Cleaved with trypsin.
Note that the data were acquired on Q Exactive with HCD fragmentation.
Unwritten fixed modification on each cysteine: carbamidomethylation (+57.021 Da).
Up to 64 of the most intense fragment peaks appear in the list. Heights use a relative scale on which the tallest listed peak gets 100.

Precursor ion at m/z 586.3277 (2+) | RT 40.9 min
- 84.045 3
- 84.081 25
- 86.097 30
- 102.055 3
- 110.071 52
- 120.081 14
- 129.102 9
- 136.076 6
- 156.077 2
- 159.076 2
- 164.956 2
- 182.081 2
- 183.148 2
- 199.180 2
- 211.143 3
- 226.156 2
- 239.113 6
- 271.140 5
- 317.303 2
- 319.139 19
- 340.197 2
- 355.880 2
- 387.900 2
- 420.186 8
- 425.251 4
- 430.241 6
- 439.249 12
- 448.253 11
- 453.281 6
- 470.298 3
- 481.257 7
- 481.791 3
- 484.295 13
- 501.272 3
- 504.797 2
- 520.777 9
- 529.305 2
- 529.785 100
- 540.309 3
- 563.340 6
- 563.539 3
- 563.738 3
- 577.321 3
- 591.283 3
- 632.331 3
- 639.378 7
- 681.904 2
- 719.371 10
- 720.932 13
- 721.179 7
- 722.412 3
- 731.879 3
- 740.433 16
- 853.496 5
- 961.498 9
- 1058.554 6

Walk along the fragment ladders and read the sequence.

The precursor ion (m/z 586.3277, charge 2+) has a neutral mass of 1170.641 Da.

y ladder (C-terminus first), start = water + proton (19.018):
y1 182.081: +163.063 = Y
y2 319.139: +137.058 = H
y3 420.186: +101.047 = T
y5 632.331: +212.145 = a gap, perhaps L/I + V
y6 719.371: +87.040 = S
y? 961.498: +242.127 = a gap, perhaps E + L/I, or K + N
y? 1058.554: +97.056 = P
End of the y ladder to MH+: 113.09 = L/I

b ladder (N-terminus first), start = proton (1.007):
b2 211.143: +210.136 = a gap, perhaps L/I + P
b? 453.281: +242.138 = a gap, perhaps E + L/I, or K + N
b? 540.309: +87.028 = S

What the steps support is LP(242.138 Da)S(212.145 Da)THY; they leave the rest open. L stands for leucine or isoleucine, which have the same mass.

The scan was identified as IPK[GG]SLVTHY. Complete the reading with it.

242.138 Da is K[GG], whose residues add up to 242.138.
212.145 Da is LV, whose residues add up to 212.152.
The peptide's calculated mass is 1170.640 Da.

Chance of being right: 0.99
Explained peaks:
86.097  Imm-L/I
110.071  Imm-H
136.076  Imm-Y
182.081  y1
183.148  a2
211.143  b2
239.113  int(TH)
319.139  y2
340.197  int(PK[GG])
420.186  y3
453.281  b3
481.257  y7++
520.777  y8-H2O++
529.785  y8++
540.309  b4
577.321  prec-H2O++
632.331  y5
639.378  int(PK[GG]SLV)
719.371  y6
740.433  int(PK[GG]SLVT)
961.498  y7
1058.554  y8